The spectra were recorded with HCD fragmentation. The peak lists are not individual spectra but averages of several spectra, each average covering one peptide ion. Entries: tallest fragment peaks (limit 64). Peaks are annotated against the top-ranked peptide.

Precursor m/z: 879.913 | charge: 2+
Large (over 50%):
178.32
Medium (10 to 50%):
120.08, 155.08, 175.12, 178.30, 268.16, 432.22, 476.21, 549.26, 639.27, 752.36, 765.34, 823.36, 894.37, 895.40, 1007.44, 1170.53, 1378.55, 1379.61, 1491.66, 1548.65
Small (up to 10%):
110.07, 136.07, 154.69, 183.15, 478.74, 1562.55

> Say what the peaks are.
Y immonium: 136.07
int PG: 155.08
y1: 175.12
a2: 183.15
b3: 268.16
int PGLY[+44.9851]: 476.21
y5: 549.26
int PGLY[+44.9851]Y: 639.27
b6: 752.36
y7: 765.34
y14²⁺: 823.36
y8: 894.37
y9: 1007.44
y10: 1170.53
y11: 1378.55
y12: 1491.66
y13: 1548.65

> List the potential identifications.
LPGLY[+44.9851]YIETDSTGER
ID confidence: 95%

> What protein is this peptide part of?
2-dehydro-3-deoxygluconokinase (kdgK, P37647), residues 84 to 98.

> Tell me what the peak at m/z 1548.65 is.
The ion at m/z 1548.65 is y13, corresponding to the last 13 residues (GLYYIETDSTGER), charge 1+.